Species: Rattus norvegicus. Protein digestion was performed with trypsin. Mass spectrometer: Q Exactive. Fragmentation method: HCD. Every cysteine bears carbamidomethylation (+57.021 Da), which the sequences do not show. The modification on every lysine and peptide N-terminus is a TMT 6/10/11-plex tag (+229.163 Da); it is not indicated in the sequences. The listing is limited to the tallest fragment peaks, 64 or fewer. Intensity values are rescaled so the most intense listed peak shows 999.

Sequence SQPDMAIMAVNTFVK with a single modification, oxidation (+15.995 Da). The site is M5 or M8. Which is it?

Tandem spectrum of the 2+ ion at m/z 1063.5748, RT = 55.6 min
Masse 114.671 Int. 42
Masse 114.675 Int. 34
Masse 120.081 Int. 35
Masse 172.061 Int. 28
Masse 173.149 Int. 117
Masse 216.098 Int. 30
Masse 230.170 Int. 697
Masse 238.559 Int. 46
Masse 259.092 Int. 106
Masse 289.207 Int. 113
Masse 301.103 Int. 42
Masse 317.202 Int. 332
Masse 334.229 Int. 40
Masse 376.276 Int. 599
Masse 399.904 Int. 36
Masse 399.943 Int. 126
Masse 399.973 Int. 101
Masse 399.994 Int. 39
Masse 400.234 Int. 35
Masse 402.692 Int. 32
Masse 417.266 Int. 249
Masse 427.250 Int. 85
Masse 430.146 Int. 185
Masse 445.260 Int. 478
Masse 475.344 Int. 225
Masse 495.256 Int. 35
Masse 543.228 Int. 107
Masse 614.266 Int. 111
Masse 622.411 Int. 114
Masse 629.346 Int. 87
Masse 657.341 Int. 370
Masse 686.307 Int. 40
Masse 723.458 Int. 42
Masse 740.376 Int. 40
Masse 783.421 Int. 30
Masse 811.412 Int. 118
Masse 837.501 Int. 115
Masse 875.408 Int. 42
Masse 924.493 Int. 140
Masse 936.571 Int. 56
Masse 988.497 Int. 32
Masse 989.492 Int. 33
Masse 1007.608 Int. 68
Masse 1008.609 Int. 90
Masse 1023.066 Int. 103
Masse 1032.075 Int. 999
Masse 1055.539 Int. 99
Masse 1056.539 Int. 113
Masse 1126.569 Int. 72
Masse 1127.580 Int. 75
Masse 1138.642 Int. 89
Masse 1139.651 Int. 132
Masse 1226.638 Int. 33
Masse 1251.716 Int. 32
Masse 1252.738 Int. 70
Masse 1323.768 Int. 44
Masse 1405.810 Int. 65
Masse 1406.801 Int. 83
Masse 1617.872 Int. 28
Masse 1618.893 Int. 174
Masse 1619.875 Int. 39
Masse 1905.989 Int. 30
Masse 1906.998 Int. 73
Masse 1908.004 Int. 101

Take b6 at 875.408, b7 at 988.497 and y8 at 1138.642: this evidence fits M5 and not M8. The modification sits at M5, so the peptide is SQPDM[+15.9949]AIMAVNTFVK.

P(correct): 99%
Annotated peaks:
120.08  imm(F)
230.17  whole tag
289.21  a1
317.20  b1
376.28  y1
417.27  a2
427.25  b2-H2O
445.26  b2
475.34  y2
622.41  y3
629.35  a4
657.34  b4
723.46  y4
740.38  b5-CH4SO
811.41  b6-CH4SO
837.50  y5
875.41  b6
924.49  b7-CH4SO
936.57  y6
988.50  b7
989.49  b7 isotope
1007.61  y7
1055.54  b8-CH4SO
1056.54  b8-CH4SO isotope
1126.57  b9-CH4SO
1127.58  b9-CH4SO isotope
1138.64  y8
1405.81  y11-CH4SO